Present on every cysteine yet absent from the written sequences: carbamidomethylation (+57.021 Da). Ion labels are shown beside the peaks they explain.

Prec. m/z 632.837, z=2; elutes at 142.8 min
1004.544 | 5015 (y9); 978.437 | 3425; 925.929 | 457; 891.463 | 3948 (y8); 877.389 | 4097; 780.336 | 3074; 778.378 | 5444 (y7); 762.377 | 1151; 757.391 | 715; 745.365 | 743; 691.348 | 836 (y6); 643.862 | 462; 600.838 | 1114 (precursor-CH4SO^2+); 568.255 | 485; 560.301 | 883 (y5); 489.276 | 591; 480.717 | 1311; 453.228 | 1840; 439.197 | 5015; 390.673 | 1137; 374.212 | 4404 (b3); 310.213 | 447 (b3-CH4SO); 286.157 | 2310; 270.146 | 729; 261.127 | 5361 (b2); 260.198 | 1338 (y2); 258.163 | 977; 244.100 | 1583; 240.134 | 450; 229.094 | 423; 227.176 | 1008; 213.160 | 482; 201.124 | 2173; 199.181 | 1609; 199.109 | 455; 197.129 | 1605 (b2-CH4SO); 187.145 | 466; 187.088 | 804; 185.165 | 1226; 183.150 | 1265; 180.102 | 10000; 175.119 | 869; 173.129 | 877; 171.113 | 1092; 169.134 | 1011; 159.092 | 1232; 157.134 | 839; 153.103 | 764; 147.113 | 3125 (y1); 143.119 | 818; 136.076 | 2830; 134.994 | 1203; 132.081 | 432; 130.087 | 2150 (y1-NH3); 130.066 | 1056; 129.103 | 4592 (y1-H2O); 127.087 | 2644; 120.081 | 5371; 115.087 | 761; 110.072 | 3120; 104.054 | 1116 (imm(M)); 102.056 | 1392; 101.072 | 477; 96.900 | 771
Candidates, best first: {"LM[Oxidation]LISMANDLK": "99%"}
Mods: oxidation on M2
Molecular formula: C54H97N13O17S2
Calculated monoisotopic mass: 1263.6567 Da
Bond coverage: 7 of 10
Order not shown by the fragments: L1-M2, A7-D9

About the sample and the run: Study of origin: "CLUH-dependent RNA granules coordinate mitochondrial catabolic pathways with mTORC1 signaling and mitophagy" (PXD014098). Source organism: Mus musculus. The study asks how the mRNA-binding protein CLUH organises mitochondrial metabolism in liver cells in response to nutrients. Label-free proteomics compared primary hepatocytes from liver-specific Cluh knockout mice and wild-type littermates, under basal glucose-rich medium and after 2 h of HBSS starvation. Sample conditions: material: primary hepatocytes; genotype: liver-specific Cluh knockout. Protease used: trypsin. Acquisition details: instrument Q Exactive, fragmentation HCD.